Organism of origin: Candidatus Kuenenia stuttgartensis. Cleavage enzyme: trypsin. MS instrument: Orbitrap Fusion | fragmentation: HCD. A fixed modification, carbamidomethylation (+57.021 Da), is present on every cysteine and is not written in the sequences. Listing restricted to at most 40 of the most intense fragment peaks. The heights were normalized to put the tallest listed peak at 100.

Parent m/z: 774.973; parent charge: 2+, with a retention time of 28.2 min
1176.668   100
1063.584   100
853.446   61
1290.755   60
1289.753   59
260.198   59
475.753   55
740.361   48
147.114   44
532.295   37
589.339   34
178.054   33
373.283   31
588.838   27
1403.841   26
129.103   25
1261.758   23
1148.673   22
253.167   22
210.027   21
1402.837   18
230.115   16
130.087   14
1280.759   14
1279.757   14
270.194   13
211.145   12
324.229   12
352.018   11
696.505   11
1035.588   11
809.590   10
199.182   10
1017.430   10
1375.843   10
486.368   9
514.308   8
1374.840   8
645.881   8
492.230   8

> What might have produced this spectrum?
LRPEEDIPLIIIK
Match probability: 99%

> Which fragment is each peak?
y1 147.114
y2 260.198
y3 373.283
y4 486.368
y6 696.505
y7 809.590
y11 1279.757
b2 270.194
b6 740.361
b7 853.446
b8^2 475.753
b9 1063.584
b9^2 532.295
b10 1176.668
b10^2 588.838
b11 1289.753
b12 1402.837
y1-H2O 129.103
y1-NH3 130.087
y11-H2O 1261.758
b2-NH3 253.167
a9 1035.588
a10 1148.673
a12 1374.840
internal-IP 211.145
internal-IPL 324.229
b10^2+i 589.339
y11+i 1280.759
b11+i 1290.755
a12+i 1375.843
b12+i 1403.841

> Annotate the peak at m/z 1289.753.
At m/z 1289.753: b11, corresponding to the first 11 residues (LRPEEDIPLII), charge 1+.